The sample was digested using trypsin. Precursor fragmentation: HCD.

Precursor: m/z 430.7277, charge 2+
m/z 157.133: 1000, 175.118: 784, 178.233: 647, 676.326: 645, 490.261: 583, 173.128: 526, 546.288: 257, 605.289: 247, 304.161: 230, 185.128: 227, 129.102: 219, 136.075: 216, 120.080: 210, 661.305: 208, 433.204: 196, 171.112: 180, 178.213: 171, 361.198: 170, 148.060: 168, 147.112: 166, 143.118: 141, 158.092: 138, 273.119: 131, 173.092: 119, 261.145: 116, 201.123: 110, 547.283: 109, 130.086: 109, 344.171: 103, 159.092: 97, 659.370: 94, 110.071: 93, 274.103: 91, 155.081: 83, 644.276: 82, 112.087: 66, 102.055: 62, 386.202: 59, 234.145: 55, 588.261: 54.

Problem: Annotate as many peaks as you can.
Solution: 112.087 is immonium R-NH3; 157.133 is a2; 158.092 is y1-NH3; 173.128 is internal SL-CO; 175.118 is y1; 185.128 is b2; 201.123 is internal SL; 273.119 is y2-NH3; 274.103 is internal ADS; 386.202 is y3-NH3; 490.261 is y4; 588.261 is y5-NH3; 605.289 is y5; 676.326 is y6

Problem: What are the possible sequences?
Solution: ALADSLDR (almost certain, 98%)

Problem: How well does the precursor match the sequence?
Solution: Theoretical m/z = 430.7272, thus error = +1.0 ppm.

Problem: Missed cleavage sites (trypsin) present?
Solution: No missed cleavages.

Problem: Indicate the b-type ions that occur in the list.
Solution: b2.

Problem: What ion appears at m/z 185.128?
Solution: m/z 185.128 is identified as b2, representing the first 2 residues (AL), charge 1+.